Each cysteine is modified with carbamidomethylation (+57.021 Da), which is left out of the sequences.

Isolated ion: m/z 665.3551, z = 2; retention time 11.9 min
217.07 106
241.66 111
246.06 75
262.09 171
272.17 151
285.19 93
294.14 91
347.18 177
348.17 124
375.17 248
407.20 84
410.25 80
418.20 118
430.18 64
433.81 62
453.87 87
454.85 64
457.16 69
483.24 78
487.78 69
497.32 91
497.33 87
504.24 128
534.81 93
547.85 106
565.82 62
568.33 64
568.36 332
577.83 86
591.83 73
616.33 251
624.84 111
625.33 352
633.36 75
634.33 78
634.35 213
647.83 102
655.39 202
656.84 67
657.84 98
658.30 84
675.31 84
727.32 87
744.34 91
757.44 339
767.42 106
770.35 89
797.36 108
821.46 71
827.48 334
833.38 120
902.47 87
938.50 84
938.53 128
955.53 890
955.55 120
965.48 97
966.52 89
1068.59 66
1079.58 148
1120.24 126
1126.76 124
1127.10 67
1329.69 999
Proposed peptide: M[Oxidation]NIQATSAPKPR
Posterior probability: 99%
Mods: oxidation on M1 | Calculated mass: 1328.6871 Da | Matched intensity: 45% | Protein: SUF system FeS cluster assembly SufBD core domain-containing protein (BruAb1_0942, Q57DH8) | Location: 1-12 | Observed mass: 1328.696 Da
Interpreted peaks:
217.07 106 unknown
241.66 111 unknown
246.06 75 unknown
262.09 171 b2
272.17 151 y2
285.19 93 unknown
294.14 91 unknown
347.18 177 a3
348.17 124 unknown
375.17 248 b3
407.20 84 unknown
410.25 80 unknown
418.20 118 unknown
430.18 64 unknown
433.81 62 unknown
453.87 87 unknown
454.85 64 unknown
457.16 69 unknown
483.24 78 unknown
487.78 69 unknown
497.32 91 y4
497.33 87 unknown
504.24 128 unknown
534.81 93 y10++
547.85 106 unknown
565.82 62 unknown
568.33 64 unknown
568.36 332 y5
577.83 86 unknown
591.83 73 y11++
616.33 251 unknown
624.84 111 unknown
625.33 352 unknown
633.36 75 unknown
634.33 78 unknown
634.35 213 unknown
647.83 102 unknown
655.39 202 y6
656.84 67 precursor-NH3++
657.84 98 unknown
658.30 84 unknown
675.31 84 b6
727.32 87 unknown
744.34 91 b7-H2O
757.44 339 unknown
767.42 106 unknown
770.35 89 unknown
797.36 108 unknown
821.46 71 unknown
827.48 334 y8
833.38 120 b8
902.47 87 unknown
938.50 84 y9-NH3
938.53 128 unknown
955.53 890 y9
955.55 120 unknown
965.48 97 unknown
966.52 89 unknown
1068.59 66 unknown
1079.58 148 unknown
1120.24 126 unknown
1126.76 124 unknown
1127.10 67 unknown
1329.69 999 precursor

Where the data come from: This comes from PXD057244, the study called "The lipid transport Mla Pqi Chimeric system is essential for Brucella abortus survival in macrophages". The sample originates from Brucella abortus. Recorded for this sample: material: cell lysate; extract: Strep-tag affinity pull-down of MpcA (MagStrep XT beads). For digestion, trypsin was used. Acquisition was done on timsTOF Pro.